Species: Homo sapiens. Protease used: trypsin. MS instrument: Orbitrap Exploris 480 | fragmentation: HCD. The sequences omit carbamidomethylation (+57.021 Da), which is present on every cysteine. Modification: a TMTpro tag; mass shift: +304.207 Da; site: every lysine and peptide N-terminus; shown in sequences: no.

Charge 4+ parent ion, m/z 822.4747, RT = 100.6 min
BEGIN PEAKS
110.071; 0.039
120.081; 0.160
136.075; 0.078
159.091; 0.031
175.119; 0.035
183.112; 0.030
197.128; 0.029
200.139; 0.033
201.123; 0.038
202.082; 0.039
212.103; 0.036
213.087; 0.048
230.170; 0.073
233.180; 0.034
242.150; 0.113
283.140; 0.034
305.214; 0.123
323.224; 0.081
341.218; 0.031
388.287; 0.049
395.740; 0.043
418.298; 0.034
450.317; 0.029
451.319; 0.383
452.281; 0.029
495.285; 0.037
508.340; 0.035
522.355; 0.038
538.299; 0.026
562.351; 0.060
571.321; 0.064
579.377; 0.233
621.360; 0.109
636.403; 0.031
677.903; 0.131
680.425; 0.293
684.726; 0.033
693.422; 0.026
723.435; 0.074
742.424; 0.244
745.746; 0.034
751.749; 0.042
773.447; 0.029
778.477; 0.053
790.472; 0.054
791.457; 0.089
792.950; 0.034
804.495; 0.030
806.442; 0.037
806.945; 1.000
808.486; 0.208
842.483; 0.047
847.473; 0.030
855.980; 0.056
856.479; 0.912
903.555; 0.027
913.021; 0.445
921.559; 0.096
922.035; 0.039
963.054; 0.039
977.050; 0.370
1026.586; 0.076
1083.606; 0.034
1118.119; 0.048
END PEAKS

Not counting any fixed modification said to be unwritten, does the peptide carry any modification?
No modification to report.

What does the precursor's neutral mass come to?
Neutral mass = 4 × (m/z − 1.00728) = 3285.870 Da.

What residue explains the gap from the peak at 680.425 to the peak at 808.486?
Gap: 128.061 | Match: glutamine (Q) | Residue mass: 128.059

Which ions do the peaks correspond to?
451.319 y1+ +K; 579.377 y2+ +Q; 680.425 y3+ +T; 808.486 y4+ +Q; 921.559 y5+ +I; 418.298 b1+ +L; 621.360 b9++; 677.903 b10++ +L; 742.424 b11++ +E; 806.945 b12++ +E; 856.479 b13++ +V; 913.021 b14++ +L; 977.050 b15++ +Q; 1026.586 b16++ +V; 1083.606 b17++ +N; 562.351 y2-NH3+; 790.472 y4-H2O+; 791.457 y4-NH3+; 395.740 y4-H2O++; 903.555 y5-H2O+; 452.281 y5-H2O++; 847.473 b13-H2O++; 1118.119 b18-H2O++; 183.112 internal SL-H2O; 201.123 internal SL; 202.082 internal NS; 242.150 internal LQ; 341.218 internal VLQ; 305.214 whole tag

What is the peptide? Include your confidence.
LTPRPTAAELEEVLQVNSLIQTQK - confident

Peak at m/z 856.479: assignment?
m/z 856.479, ion b13++, the first 13 residues (LTPRPTAAELEEV), charge 2+.

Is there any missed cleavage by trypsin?
None.